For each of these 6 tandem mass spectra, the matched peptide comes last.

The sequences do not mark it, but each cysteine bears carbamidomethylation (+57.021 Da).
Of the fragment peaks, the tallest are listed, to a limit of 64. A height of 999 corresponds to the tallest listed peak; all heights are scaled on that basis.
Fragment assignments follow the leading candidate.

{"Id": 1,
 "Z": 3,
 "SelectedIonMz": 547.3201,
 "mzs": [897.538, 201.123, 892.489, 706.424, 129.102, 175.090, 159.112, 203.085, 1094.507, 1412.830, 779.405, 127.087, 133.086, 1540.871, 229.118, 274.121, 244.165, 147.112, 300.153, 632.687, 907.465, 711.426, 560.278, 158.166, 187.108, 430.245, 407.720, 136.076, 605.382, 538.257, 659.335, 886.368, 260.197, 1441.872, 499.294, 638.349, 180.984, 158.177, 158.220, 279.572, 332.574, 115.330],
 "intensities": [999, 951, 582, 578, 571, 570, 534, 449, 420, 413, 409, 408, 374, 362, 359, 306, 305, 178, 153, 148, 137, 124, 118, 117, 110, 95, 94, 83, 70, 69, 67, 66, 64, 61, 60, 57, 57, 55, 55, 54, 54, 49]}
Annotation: 129.10 y1-H2O, 147.11 y1, 201.12 a2, 229.12 b2, 260.20 y2, 274.12 internal-AMA, 300.15 b3, 605.38 y11²⁺, 638.35 internal-PDLVNV, 706.42 y13²⁺, 897.54 y8, 1540.87 y14
Sequence: VEAMALKPDLVNVIK (prob. 0.99)

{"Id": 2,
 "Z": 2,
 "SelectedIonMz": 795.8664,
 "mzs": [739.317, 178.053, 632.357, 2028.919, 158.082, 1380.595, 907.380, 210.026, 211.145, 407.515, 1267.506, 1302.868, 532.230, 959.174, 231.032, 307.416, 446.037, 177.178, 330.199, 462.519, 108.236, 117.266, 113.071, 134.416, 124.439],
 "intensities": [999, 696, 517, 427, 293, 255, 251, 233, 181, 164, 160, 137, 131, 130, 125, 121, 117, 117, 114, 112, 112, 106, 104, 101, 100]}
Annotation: 211.15 b2, 739.32 y12²⁺, 907.38 y7, 1267.51 y10, 1380.60 y11
Sequence: IPIDNMTNEMEQR (prob. 0.90)

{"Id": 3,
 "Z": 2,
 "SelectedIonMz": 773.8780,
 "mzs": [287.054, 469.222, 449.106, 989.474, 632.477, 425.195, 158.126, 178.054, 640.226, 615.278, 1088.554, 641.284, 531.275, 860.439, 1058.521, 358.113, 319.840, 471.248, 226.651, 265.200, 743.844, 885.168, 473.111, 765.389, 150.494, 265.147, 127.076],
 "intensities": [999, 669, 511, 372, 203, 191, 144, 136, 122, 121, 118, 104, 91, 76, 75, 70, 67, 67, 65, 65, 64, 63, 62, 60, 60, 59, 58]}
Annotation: 531.28 y5, 860.44 y8, 989.47 y9, 1088.55 y10
Sequence: EESLVEELSPASEK (prob. 0.90)

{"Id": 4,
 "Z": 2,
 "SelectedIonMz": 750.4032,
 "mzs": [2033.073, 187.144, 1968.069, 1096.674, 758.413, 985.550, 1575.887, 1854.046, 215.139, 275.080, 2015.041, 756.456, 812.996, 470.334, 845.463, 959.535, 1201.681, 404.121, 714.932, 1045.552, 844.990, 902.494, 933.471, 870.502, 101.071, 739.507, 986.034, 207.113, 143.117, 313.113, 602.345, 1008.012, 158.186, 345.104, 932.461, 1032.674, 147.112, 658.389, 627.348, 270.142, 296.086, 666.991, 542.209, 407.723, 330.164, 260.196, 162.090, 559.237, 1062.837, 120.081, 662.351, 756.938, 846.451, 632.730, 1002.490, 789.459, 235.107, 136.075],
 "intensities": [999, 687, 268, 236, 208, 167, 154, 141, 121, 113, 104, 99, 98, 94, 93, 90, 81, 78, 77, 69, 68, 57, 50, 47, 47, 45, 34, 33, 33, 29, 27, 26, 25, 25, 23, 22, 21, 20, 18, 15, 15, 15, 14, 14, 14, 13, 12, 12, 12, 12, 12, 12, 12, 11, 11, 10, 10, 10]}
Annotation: 147.11 y1, 260.20 y2, 275.08 b2, 404.12 b3, 470.33 y4, 739.51 y7, 1032.67 y10-CH4SO, 1096.67 y10
Sequence: NCEPM[+15.9949]IGLVPILK (prob. 0.90)

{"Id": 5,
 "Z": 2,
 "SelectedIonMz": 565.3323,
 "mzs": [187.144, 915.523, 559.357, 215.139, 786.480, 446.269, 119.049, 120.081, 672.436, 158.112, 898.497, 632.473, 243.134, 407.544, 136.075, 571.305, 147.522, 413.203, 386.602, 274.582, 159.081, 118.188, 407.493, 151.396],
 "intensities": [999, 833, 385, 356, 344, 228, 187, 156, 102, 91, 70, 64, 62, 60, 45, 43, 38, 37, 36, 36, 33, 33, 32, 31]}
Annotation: 187.14 a2, 215.14 b2, 243.13 internal-LE, 446.27 y4, 559.36 y5, 571.31 b5, 672.44 y6, 786.48 y7, 898.50 y8-NH3, 915.52 y8
Sequence: TLENLLASIR (prob. 0.99)

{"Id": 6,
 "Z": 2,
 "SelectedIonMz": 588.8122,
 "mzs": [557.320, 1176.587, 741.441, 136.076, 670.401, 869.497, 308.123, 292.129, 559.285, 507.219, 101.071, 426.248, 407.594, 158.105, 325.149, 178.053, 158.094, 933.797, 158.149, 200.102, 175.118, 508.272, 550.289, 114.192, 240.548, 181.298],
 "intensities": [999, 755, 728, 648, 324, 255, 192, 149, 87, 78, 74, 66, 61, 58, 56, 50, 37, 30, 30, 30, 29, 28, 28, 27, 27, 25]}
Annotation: 101.07 Q immonium, 136.08 Y immonium, 158.09 y1-NH3, 175.12 y1, 200.10 internal-QA, 292.13 internal-YQ, 308.12 b3, 507.22 b5, 508.27 y8-NH3²⁺, 557.32 y4, 670.40 y5, 741.44 y6, 869.50 y7
Sequence: SGYQALPWVR (prob. 0.99)

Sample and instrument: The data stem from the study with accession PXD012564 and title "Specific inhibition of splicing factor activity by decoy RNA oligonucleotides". The material is from Homo sapiens. The digest was prepared with trypsin. Instrument used: Q Exactive. Peaks come from MaxQuant's processed lists, in which most multiply charged fragments are given as 1+.